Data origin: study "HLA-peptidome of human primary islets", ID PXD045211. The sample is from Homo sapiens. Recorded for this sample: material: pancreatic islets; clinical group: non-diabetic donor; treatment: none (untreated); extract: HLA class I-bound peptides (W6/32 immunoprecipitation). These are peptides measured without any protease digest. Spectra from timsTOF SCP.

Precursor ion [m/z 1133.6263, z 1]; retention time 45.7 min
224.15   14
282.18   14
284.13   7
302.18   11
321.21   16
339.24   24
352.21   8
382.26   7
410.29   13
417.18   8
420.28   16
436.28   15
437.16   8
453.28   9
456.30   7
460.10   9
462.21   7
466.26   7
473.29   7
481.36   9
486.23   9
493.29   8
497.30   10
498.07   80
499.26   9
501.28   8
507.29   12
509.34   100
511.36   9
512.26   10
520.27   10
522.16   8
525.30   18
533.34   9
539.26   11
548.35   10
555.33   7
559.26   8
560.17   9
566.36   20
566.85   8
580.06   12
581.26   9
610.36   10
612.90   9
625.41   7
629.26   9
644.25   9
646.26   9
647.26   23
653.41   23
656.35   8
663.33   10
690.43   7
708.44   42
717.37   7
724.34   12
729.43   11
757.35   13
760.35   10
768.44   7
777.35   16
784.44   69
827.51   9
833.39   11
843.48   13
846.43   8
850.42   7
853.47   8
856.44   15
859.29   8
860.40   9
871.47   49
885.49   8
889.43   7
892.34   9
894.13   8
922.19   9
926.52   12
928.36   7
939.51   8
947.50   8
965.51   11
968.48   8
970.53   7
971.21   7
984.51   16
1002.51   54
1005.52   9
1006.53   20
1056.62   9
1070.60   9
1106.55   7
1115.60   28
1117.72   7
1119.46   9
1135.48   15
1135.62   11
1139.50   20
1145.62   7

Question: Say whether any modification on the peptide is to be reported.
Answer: The answer is no.

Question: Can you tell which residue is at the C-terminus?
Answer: L/I, leucine or isoleucine.

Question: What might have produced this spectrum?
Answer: KPIAVGSMSML
Probability correct: 99%

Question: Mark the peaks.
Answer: 282.18 [int(PIA)], 339.24 [b(3)], 437.16 [int(SMSM)], 481.36 [a(5)], 509.34 [b(5)], 525.30 [int(PIAVGS)], 548.35 [b(6)-H2O], 566.36 [b(6)], 625.41 [a(7)], 653.41 [b(7)], 724.34 [y(7)], 777.35 [y(8)-H2O], 784.44 [b(8)], 843.48 [a(9)], 853.47 [b(9)-H2O], 871.47 [b(9)], 984.51 [b(10)-H2O], 1002.51 [b(10)], 1005.52 [y(10)], 1115.60 [prec-H2O]

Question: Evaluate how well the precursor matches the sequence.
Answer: By calculation the m/z is 1133.6057, which means an error of +18.2 ppm.